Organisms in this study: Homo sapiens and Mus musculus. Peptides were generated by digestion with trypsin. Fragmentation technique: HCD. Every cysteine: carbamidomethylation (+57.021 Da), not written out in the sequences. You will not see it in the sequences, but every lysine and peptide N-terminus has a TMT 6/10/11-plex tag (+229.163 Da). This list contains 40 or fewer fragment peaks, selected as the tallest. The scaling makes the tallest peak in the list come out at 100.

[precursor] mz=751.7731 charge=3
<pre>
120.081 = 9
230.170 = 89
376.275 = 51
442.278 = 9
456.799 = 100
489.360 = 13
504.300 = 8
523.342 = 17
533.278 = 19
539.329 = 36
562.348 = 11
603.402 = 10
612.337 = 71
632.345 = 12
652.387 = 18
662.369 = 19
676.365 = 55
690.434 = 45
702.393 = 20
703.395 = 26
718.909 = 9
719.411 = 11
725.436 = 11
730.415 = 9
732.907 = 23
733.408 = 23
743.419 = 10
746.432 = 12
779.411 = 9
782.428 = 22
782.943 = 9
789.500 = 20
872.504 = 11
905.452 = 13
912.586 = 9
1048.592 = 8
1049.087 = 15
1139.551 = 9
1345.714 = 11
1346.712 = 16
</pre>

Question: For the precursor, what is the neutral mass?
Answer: First m/z − 1.00728, then × 3: 2252.297 Da.

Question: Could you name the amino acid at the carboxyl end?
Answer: Lysine, symbol K.

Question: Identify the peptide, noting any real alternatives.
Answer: YKQETDQLVSNLK (confidence 99%)

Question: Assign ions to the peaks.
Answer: 376.275 y1 +K | 489.360 y2 +L | 603.402 y3 +N | 690.434 y4 +S | 789.500 y5 +V | 504.300 b4++ | 612.337 b6++ +TD | 676.365 b7++ +Q | 732.907 b8++ +L | 230.170 whole tag | 733.408 b8++ iso1

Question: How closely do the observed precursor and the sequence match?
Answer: Calculated m/z 751.7734 implies an error of -0.4 ppm.

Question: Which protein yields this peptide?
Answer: Unconventional myosin-Va (Myo5a, Q99104, Mus musculus), residues 1016 to 1028.